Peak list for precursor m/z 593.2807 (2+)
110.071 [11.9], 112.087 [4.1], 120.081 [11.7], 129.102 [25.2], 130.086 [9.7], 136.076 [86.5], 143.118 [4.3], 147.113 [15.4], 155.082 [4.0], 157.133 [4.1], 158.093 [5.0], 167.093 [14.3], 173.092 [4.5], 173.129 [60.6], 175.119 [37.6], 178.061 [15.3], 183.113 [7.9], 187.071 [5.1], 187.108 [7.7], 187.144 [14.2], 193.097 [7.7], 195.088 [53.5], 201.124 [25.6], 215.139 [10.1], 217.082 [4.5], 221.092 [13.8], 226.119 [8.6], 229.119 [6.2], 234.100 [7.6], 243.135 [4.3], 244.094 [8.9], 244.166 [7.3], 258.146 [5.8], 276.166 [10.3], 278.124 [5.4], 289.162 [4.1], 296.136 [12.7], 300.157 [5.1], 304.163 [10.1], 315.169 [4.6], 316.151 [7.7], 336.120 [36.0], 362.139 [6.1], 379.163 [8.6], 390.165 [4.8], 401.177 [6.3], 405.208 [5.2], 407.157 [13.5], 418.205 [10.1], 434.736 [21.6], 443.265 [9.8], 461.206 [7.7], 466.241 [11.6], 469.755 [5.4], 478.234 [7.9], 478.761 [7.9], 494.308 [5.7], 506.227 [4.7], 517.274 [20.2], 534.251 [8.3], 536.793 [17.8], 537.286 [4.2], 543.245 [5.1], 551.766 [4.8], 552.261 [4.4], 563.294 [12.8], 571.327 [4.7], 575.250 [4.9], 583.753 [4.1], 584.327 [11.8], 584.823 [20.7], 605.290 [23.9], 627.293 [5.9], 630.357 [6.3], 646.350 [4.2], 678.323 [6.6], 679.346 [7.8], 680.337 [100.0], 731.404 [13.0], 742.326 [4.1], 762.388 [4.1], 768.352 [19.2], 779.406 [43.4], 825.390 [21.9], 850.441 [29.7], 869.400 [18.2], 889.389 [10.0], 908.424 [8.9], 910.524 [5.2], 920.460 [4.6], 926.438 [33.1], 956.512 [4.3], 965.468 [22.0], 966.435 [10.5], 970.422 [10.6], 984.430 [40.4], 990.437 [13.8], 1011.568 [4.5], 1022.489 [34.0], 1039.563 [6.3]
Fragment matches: y1 +R = 175.12, y2 +E = 304.16, y3 +N = 418.21, y4 +V = 517.27, y5 +Y = 680.34, y6 +V = 779.41, y7 +A = 850.44, y8 +N[Deamidated] = 965.47, y9 +G = 1022.49, b2 +YG = 221.09, b3 +N[Deamidated] = 336.12, b4 +A = 407.16, b5 +V = 506.23, b7 +YV = 768.35, y1-NH3 = 158.09, y3-NH3 = 401.18, a2 = 193.10, a4 = 379.16, GN[Deamidated]A internal = 244.09, Imm-R-NH3 = 112.09, Imm-Y = 136.08
Best candidate: YGN[Deamidated]AVYVNER
P(correct): 99%
Mods: deamidation on N3
Chemical formula: C52H76N14O18
Calculated monoisotopic mass: 1184.5462 Da
Error: +0.5 ppm
Explained intensity: 38%
Cleavages seen: 9 of 9
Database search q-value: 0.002
Stretches of unproven order: none

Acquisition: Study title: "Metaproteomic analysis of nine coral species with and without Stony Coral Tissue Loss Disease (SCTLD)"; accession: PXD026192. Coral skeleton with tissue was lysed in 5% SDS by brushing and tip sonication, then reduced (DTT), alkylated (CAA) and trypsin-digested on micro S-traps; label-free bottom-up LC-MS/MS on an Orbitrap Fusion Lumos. Conditions of this sample: organism: Meandrina meandrites; material: coral nubbin (tissue with skeleton). Proteins were proteolysed with trypsin. MS used: Orbitrap Fusion Lumos.